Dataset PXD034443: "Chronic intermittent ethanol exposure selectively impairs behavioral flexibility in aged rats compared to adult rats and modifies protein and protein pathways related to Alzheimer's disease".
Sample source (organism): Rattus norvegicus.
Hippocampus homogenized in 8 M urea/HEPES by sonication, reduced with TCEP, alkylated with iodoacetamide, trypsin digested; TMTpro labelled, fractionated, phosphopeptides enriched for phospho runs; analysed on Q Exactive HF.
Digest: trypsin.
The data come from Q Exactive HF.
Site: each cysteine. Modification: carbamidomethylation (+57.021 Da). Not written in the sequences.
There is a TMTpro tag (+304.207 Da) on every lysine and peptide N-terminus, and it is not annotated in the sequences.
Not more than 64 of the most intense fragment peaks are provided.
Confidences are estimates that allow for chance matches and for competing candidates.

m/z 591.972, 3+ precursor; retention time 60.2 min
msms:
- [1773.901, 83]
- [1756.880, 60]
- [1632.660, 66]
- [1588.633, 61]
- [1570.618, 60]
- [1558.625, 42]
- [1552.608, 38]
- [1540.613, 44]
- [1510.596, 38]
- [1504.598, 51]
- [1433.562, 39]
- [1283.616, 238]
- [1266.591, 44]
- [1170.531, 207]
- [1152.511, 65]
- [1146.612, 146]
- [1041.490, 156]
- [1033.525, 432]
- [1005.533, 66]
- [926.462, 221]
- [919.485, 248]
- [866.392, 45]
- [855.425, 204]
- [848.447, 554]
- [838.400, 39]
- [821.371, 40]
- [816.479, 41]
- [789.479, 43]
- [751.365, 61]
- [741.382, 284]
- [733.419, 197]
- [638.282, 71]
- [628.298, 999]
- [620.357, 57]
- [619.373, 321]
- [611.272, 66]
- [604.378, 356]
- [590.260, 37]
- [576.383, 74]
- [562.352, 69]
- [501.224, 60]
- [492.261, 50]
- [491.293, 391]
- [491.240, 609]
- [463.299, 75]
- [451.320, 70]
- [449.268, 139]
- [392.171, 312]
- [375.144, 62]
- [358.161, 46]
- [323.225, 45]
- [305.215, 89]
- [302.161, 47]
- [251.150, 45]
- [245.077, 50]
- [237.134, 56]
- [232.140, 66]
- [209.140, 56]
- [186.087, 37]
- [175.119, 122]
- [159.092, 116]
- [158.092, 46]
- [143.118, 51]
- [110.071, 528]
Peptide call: WLEDANLHVCGR 99%
Formula: C71[13C]7H121N21[15N]2O22S | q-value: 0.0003
Peak assignments: 175.119 = y1 | 232.140 = y2 | 392.171 = y3 | 491.240 = y4 | 628.298 = y5 | 741.382 = y6 | 855.425 = y7 | 926.462 = y8 | 1041.490 = y9 | 1170.531 = y10 | 1283.616 = y11 | 491.293 = b1 | 604.378 = b2 | 733.419 = b3 | 848.447 = b4 | 919.485 = b5 | 1033.525 = b6 | 1146.612 = b7 | 158.092 = y1-NH3 | 375.144 = y3-NH3 | 611.272 = y5-NH3 | 838.400 = y7-NH3 | 1152.511 = y10-H2O | 1266.591 = y11-NH3 | 463.299 = a1 | 576.383 = a2 | 1005.533 = a6 | 1773.901 = prec | 186.087 = int(AN) | 209.140 = int(HV-CO) | 237.134 = int(HV) | 245.077 = int(ED) | 251.150 = int(LH) | 358.161 = int(LED) | 110.071 = imm H | 159.092 = imm W | 305.215 = cleaved tag